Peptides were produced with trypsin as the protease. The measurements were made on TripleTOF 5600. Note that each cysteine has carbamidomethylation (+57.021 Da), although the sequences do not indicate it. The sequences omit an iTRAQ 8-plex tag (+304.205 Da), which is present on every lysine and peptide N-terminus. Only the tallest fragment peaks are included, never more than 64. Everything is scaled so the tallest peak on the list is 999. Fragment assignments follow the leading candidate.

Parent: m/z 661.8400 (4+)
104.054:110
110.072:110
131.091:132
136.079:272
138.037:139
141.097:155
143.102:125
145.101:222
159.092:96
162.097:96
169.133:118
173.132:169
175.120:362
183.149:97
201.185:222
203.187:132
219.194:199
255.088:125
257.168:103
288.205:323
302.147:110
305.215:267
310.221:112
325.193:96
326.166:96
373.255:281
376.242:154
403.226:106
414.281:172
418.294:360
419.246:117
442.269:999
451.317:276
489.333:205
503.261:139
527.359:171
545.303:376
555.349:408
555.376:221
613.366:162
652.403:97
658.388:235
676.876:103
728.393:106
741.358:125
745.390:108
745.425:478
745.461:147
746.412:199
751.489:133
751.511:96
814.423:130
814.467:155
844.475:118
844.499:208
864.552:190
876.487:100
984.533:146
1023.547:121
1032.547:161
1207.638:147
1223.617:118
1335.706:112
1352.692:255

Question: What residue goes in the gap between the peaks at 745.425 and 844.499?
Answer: The separation is 99.074, consistent with valine (V) at residue mass 99.068.

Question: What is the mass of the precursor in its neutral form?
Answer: In daltons, 2643.331, from (m/z − 1.00728) × 4.

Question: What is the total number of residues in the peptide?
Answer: A total of 22 residues.

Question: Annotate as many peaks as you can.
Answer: y1 = 175.120 | y3 = 373.255 | y5 = 545.303 | y6 = 658.388 | y7 = 745.425 | y8 = 844.499 | y10 = 1032.547 | b1 = 442.269 | b2 = 555.349 | b3 = 652.403 | b4 = 751.489 | b4^2 = 376.242 | b5 = 864.552 | b10 = 1352.692 | y7-17 = 728.393 | b10-17 = 1335.706 | b11-18^2 = 741.358 | a1 = 414.281 | a2 = 527.359 | imm. M = 104.054 | imm. H = 110.072

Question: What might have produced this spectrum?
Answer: HIPVINDDSGM[Oxidation]IGMVSIGDVVR
Estimated confidence: high

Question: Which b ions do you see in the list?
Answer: b1, b2, b3, b4, b5 and b10.